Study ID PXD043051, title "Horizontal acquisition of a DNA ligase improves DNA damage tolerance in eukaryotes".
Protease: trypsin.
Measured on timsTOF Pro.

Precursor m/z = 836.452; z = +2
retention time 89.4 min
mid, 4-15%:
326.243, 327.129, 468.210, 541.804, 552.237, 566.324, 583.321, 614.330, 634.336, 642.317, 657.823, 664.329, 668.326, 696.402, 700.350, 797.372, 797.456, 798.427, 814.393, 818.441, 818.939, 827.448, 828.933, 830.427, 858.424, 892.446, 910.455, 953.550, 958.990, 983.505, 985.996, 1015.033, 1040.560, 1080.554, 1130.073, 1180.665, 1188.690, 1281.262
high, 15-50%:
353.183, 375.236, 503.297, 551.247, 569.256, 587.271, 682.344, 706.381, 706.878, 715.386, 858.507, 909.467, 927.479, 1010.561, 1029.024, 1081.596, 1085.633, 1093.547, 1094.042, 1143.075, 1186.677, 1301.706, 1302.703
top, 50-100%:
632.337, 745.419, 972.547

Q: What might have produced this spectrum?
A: ELQDTLNLIEQLSR
How sure: 0.99

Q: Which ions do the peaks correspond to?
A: 632.337: y5; 745.419: y6; 972.547: y8; 1085.633: y9; 569.256: b5-H2O; 503.297: y4; 715.386: y12++; 858.507: y7; 682.344: b6-H2O; 706.878: y12-NH3++; 1186.677: y10; 1302.703: y11 M+1; 353.183: b3-H2O; 1301.706: y11; 587.271: b5; 927.479: b8; 909.467: b8-H2O; 706.381: y12-H2O++; 375.236: y3; 827.448: p-H2O++; 700.350: b6; 468.210: b4-H2O; 797.372: b7-NH3; 814.393: b7; 1040.560: b9; 910.455: b8-NH3; 614.330: y5-H2O

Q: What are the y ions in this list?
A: y3, y4, y5, y6, y7, y8, y9, y10, y11 and y12.

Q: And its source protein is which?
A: Uncharacterized protein (XAT740_LOCUS28976, A0A815DLN6, Adineta ricciae), residues 407 to 420; it is shared, with other genes numbering 1.